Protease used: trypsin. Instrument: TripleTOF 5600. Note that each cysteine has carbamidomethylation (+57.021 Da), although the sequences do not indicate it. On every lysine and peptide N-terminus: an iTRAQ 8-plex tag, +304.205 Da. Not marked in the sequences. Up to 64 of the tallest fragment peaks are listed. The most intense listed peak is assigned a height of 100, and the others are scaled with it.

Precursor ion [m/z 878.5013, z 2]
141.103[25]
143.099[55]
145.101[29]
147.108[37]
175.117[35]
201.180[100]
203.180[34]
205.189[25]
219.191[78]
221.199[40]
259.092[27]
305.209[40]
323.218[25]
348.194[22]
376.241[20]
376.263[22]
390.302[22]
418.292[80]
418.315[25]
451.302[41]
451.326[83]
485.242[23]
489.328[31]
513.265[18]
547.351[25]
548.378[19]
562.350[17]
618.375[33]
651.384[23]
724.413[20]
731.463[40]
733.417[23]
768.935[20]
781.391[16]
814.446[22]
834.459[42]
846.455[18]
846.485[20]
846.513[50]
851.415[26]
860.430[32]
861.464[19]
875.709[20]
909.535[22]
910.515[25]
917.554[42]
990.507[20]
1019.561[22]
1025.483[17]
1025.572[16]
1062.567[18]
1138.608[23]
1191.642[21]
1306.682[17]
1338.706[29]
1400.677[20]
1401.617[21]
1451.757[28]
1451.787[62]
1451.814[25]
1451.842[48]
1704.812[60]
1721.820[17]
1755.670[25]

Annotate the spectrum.
ion	m/z
y1	451.326
y6	910.515
y7++	513.265
y8	1138.608
y10	1338.706
b1	418.292
b3	618.375
b4	731.463
b5	846.485
y2-H2O	562.350
y9-H2O	1191.642
a1	390.302

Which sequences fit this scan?
LEALDASTAEK - secure, 98%